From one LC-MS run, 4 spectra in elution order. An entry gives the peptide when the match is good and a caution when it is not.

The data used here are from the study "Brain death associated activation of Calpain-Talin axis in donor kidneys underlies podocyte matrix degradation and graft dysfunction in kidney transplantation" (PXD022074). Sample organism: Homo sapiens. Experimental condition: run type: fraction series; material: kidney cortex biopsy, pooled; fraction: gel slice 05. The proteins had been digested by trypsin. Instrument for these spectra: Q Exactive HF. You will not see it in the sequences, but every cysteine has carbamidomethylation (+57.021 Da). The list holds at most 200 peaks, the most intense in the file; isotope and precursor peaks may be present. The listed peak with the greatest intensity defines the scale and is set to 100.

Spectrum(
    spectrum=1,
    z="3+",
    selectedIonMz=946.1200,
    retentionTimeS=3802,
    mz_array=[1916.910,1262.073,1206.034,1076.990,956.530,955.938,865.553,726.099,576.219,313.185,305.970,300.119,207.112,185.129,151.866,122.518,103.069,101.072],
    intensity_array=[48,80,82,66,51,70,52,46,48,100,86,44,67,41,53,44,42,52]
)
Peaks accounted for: y15 2+ at 955.938, y17 2+ +EL at 1076.990, y19 2+ +EE at 1206.034, b2 +IA at 185.129, b3 +Q at 313.185, Q immonium at 101.072
Rank 1: IAQLEEELEEEQSNMELLN[Deamidated]DRFR
Chance of being right: 25%
Next best: IAQLEEELEEEQSN[Deamidated]MELLNDRFR (25%); IAQLEEELEEEQ[Deamidated]SNMELLNDRFR (5%)
The site of the modification is ambiguous.

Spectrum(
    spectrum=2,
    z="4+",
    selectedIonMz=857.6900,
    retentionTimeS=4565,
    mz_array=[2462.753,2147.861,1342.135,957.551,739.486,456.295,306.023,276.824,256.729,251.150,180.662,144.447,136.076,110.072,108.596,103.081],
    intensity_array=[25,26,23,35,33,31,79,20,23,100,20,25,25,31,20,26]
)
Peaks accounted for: y4 at 456.295, y7 +AVL at 739.486, y9 +SM at 957.551, b2 +LH at 251.150, H immonium at 110.072, Y immonium at 136.076
Rank 1: LHTLEEFSYEFFRAPEKDMVSMAVLPLAR selected as M+1
Chance of being right: 60%

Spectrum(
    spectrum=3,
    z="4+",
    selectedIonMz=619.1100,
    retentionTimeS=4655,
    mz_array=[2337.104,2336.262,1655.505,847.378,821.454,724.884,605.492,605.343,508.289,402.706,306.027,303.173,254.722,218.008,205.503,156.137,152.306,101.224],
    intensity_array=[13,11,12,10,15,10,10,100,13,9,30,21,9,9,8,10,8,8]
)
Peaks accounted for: y4 at 508.289, y5 +P at 605.343, y5 2+ at 303.173, b15 2+ at 821.454
Rank 1: RVTDKVLNSIISSLDLLPYGLR selected as M+1
Chance of being right: 60%

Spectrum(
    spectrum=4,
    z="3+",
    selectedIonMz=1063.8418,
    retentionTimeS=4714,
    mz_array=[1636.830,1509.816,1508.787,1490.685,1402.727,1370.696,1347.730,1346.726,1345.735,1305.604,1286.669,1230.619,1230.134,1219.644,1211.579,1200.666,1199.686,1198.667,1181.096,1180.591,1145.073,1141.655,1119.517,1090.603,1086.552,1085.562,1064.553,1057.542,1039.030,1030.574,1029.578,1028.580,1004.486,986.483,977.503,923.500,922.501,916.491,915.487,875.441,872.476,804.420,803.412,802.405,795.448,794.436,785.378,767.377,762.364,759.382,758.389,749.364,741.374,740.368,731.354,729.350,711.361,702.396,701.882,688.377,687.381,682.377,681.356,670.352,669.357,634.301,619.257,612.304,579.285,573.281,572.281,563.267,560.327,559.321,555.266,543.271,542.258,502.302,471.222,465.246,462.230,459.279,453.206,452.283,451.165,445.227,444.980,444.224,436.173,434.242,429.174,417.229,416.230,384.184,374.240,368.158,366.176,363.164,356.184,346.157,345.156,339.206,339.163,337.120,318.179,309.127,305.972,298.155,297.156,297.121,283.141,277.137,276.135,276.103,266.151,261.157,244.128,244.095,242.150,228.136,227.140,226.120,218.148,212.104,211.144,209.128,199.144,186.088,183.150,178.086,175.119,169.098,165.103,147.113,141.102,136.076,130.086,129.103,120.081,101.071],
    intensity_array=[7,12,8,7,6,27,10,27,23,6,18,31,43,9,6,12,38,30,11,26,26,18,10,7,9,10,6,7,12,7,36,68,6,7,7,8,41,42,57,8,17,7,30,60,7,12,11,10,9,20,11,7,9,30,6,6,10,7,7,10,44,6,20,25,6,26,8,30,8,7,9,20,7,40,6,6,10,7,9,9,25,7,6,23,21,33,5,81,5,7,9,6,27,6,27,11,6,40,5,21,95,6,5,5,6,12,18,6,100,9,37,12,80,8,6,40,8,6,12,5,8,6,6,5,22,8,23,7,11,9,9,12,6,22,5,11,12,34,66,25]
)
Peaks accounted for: y1 +K at 147.113, y2 +A at 218.148, y5 +TED at 563.267, y6 +A at 634.301, y7 +Q at 762.364, y8 +L at 875.441, y9 +E at 1004.486, y10 +D at 1119.517, y13 +ELE at 1490.685, b2 +[Acetyl]-AL at 227.140, b3 +E at 356.184, b5 +QQ at 612.304, b6 +V at 711.361, b12 2+ at 729.350, y1-H2O at 129.103, y1-NH3 at 130.086, y9-H2O at 986.483, b2-H2O at 209.128, b10-NH3 at 1211.579, b22-NH3 2+ at 1305.604, a2 at 199.144, Q immonium at 101.071
Rank 1: [Acetyl]-ALEQQVEEMKTQLEELEDELQATEDAK
Chance of being right: 40%